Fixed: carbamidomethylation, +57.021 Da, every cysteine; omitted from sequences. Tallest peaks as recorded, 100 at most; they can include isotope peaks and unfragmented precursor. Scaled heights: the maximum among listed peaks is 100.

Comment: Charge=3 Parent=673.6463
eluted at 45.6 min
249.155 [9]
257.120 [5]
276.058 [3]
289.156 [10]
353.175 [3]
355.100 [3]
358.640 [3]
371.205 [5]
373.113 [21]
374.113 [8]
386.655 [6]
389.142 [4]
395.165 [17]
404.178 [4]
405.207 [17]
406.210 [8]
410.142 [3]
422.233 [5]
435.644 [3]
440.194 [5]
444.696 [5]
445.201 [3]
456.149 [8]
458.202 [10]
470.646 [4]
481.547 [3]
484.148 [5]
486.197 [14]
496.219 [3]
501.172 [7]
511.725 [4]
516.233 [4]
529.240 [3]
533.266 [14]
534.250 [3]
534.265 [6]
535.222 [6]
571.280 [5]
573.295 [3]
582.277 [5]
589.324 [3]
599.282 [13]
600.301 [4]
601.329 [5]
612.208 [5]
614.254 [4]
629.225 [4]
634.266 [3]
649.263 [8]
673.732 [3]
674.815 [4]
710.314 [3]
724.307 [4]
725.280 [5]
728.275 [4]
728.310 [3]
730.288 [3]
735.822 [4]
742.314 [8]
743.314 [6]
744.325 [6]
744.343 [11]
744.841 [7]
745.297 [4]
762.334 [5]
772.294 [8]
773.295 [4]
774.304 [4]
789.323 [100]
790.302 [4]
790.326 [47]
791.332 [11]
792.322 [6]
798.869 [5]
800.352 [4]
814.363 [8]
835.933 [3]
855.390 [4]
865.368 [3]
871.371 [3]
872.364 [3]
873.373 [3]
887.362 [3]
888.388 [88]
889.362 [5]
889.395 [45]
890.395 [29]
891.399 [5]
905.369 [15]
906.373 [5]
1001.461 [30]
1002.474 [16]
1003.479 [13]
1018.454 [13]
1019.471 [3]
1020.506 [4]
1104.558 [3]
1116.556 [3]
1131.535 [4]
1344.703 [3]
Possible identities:
- YLQQPDCLLVGT[-18.0106]NMDNR, 90%
Molecular formula: C85H135N25O28S2 | Calculated monoisotopic mass: 2017.9350 Da | Mass error: -8.9 ppm | Bonds covered: 10 of 16 | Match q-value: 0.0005 | Precursor neutral mass: 2017.917 Da
Fragment ions: a2+ 249.155, internal QQ 257.120, y2+ 289.156, internal PDC 373.113, y7-NH3++ 386.655, internal DCL 389.142, y7++ 395.165, y3+ 404.178, b3+ 405.207, b3+ iso1 406.210, y8++ 444.696, y8++ iso1 445.201, internal PDCL 486.197, internal QPDC 501.172, b4-NH3+ 516.233, b4+ 533.266, b4+ iso1 534.265, y4+ 535.222, internal PDCLL 599.282, y5+ 649.263, b6-NH3+ 728.310, y7-NH3+ 772.294, y7-NH3+ iso1 773.295, y7-NH3+ iso2 774.304, y7+ 789.323, y7+ iso1 790.326, y7+ iso2 791.332, y14-H2O++ 798.869, y8-NH3+ 871.371, b7-H2O+ 887.362, y8+ 888.388, y8+ iso1 889.395, y8+ iso2 890.395, y8+ iso3 891.399, b7+ 905.369, b7+ iso1 906.373, y9+ 1001.461, b8+ 1018.454, b9+ 1131.535

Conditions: Experimental condition: organism: Macaca fascicularis; material: sperm. Enzymatic digestion was performed using trypsin. Which instrument? timsTOF Pro.